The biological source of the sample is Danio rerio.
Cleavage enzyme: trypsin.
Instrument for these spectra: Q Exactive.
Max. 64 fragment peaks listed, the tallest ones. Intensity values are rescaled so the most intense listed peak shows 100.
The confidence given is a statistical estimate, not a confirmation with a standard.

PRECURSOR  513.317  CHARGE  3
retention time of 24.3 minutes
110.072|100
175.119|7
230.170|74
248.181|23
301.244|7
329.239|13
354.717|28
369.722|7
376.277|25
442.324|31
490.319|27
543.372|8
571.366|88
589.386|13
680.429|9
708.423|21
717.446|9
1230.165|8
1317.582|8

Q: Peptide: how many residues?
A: The peptide is 9 residues long.

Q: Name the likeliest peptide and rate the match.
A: [TMT6plex]-VIEHIQVNK[TMT6plex] - 99%

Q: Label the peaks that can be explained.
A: 110.072 [imm. H], 230.170 [cleaved tag], 301.244 [a1], 329.239 [b1], 354.717 [b4^2+], 376.277 [y1], 442.324 [b2], 490.319 [y2], 543.372 [a3], 571.366 [b3], 589.386 [y3], 680.429 [a4], 708.423 [b4], 717.446 [y4]